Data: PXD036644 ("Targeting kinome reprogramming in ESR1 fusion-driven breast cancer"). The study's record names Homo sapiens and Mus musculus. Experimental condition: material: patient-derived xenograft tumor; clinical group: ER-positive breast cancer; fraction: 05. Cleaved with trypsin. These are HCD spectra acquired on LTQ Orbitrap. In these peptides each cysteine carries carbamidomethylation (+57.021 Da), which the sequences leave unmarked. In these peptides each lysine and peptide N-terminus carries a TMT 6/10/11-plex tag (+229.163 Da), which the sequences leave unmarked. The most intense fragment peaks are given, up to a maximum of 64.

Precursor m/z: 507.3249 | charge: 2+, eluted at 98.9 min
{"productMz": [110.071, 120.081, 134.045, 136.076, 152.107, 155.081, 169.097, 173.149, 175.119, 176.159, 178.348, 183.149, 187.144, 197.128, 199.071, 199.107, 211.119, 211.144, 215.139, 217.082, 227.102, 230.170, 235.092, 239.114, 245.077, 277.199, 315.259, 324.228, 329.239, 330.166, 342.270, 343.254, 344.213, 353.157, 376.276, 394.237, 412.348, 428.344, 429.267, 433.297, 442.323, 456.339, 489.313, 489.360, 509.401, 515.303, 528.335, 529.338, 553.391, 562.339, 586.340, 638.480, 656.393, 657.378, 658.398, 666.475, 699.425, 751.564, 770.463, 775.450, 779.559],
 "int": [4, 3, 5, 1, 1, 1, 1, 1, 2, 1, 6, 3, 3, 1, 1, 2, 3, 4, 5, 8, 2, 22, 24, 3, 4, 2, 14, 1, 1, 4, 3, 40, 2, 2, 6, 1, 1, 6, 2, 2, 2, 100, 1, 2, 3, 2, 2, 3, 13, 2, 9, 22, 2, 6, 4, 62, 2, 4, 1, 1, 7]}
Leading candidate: IIPLLTD
Confidence in the match: leaning
Other possibilities: LLPLLTD (doubtful)
I/L variants: identical fragment masses.
Measured neutral mass: 1012.635 Da
Fragment ions for the first candidate: 456.339 -> b2, 666.475 -> b4, 343.254 -> b1, 235.092 -> y2, 230.170 -> cleaved tag, 638.480 -> a4, 315.259 -> a1, 553.391 -> b3, 217.082 -> y2-H2O, 779.559 -> b5, 428.344 -> a2, 134.045 -> y1, 215.139 -> internal LT, 751.564 -> a5, 330.166 -> y3-H2O, 211.144 -> internal IP, 183.149 -> internal IP-CO, 187.144 -> internal LT-CO, 324.228 -> internal IPL, 197.128 -> internal LT-H2O